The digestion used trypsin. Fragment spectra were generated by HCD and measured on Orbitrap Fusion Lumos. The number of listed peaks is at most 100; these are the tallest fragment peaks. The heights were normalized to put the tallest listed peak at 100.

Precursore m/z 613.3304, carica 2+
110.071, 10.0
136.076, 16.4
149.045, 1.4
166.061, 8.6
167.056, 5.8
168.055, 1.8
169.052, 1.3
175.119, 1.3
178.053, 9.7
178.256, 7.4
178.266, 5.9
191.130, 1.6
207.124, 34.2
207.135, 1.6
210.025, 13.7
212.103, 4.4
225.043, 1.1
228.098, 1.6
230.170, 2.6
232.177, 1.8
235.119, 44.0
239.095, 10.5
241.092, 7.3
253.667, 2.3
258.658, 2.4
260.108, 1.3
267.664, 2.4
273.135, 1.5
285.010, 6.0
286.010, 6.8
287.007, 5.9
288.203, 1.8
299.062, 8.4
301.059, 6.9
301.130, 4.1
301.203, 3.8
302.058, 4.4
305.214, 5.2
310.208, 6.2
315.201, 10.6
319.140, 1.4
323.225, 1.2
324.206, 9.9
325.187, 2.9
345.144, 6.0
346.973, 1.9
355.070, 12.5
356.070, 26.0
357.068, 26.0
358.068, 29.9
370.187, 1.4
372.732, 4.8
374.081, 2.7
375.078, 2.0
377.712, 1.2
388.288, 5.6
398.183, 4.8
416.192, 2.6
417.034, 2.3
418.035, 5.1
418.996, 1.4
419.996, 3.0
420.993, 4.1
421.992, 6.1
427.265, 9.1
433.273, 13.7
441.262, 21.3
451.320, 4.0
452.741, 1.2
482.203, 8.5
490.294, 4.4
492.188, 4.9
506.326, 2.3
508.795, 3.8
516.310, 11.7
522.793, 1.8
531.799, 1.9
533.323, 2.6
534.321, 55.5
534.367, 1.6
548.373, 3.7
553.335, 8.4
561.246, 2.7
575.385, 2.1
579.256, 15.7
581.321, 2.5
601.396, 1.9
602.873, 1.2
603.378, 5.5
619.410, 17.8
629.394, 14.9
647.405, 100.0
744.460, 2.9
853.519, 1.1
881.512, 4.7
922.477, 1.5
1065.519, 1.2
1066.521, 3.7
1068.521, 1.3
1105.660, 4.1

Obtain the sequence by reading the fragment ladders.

Precursor: m/z 613.3304; charge: 2+; neutral mass: 1224.646 Da.

y ladder, starting at 19.018 for water plus a proton, read from the C-terminus:
y2 345.144: +326.126 = maybe Y + Y
y3 482.203: +137.059 = H
y4 579.256: +97.053 = P
Difference between MH+ and the last y ion: 646.40 = a gap that fits R + W, after taking off the terminal +304.21 (order open)

b ladder as read from the N-terminus, with a proton (1.007) as the base:
b1 433.273: +432.266 = Q with the terminal +304.21
b2 534.321: +101.048 = T
b3 647.405: +113.084 = L/I
b4 744.460: +97.055 = P
b5 881.512: +137.052 = H
From the final b ion to the whole peptide (MH+ minus water): 326.13 = maybe Y + Y

These singly charged ions give only part of the sequence: [+304.2071]-QTLPH{326.126}. I and L are not distinguished.

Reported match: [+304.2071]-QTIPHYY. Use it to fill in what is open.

- YY: calculated 326.127, observed 326.126
Total: 1224.646 Da calculated, 1224.646 Da from the precursor.

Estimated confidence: confident, 98%
Fragment ions: y2 at 345.144; y3 at 482.203; y4 at 579.256; b1 at 433.273; b2 at 534.321; b3 at 647.405; b4 at 744.460; b5 at 881.512; b5²⁺ at 441.262; b6²⁺ at 522.793; y4-H2O at 561.246; b2-H2O at 516.310; b3-H2O at 629.394; a2 at 506.326; a3 at 619.410; a5 at 853.519; int PHY at 398.183; H immonium at 110.071; Y immonium at 136.076; intact tag at 305.214